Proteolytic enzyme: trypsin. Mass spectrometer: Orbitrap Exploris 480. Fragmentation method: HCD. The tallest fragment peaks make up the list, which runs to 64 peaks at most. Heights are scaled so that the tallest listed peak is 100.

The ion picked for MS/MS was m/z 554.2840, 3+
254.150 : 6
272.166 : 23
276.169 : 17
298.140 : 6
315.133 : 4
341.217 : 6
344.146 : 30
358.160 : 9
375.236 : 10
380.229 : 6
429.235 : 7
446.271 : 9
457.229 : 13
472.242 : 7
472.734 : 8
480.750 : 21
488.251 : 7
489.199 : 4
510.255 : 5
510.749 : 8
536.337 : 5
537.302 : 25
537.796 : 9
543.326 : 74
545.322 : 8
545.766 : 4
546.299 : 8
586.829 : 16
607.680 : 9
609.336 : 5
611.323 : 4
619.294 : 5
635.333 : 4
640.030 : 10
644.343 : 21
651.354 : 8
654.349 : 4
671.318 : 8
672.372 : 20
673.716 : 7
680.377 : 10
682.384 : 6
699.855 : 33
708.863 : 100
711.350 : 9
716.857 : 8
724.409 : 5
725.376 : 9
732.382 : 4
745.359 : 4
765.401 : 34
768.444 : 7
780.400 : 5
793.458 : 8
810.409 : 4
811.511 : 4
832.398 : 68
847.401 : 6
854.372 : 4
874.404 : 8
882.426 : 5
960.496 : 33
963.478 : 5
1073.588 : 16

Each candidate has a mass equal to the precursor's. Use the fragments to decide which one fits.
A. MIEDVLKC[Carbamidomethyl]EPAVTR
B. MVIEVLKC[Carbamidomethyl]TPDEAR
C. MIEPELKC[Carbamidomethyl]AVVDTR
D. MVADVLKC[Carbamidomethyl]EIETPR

MIEDVLKC[Carbamidomethyl]EPAVTR, option A. Matched ions (b and y): 16 for A, 2 for B, 4 for C and 1 for D.

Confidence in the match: confident
Matched peaks: 276.169: y2 | 375.236: y3 | 446.271: y4 | 543.326: y5 | 272.166: y5(2+) | 672.372: y6 | 832.398: y7 | 960.496: y8 | 480.750: y8(2+) | 1073.588: y9 | 537.302: y9(2+) | 586.829: y10(2+) | 644.343: y11(2+) | 708.863: y12(2+) | 765.401: y13(2+) | 489.199: b4 | 654.349: y6-H2O | 472.242: y8-NH3(2+) | 635.333: y11-H2O(2+) | 699.855: y12-H2O(2+) | 298.140: int(EPA) | 344.146: int(EDV) | 358.160: int(IED) | 457.229: int(IEDV)